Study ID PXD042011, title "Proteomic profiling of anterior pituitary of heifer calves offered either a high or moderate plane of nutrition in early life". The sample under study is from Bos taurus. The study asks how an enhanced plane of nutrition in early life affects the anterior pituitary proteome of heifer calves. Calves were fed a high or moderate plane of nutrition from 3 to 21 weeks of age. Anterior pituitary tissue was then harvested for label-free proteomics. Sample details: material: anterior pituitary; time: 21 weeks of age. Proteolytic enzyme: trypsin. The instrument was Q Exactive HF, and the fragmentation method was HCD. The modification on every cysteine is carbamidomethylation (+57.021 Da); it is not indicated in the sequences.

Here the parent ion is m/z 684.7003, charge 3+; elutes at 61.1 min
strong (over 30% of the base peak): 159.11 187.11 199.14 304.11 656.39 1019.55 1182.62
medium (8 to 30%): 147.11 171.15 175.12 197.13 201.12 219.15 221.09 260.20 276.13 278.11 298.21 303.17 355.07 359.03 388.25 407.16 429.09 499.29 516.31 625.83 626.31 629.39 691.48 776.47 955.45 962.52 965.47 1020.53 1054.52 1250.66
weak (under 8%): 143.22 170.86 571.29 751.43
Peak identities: 171.15 a2 | 175.12 y1 | 199.14 b2 | 276.13 y5-H2O++ | 298.21 b3 | 303.17 y3 | 625.83 y12++ | 626.31 y6 | 955.45 y9 | 1054.52 y10 | 1250.66 y12
Suggested sequence: VVVFQTQPVVESLGHEGAR
Probability correct: 90%
Other candidates: -
Formula: C91H146N26O28
Theoretical neutral mass: 2051.0800 Da
Error: -0.4 ppm
Explained intensity: 21%
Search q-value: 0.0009
From protein: Transmembrane protein 59-like (TMEM59L, Q0VCT2)
Taxon: Bos taurus
Looks chimeric with: SVYGGEFIQQLK, 2+, precursor 684.86. Ions: 147.11 y1 | 187.11 b2 | 260.20 y2 | 388.25 y3 | 516.31 y4 | 629.39 y5 | 776.47 y6 | 962.52 y8 | 1019.55 y9 | 1182.62 y10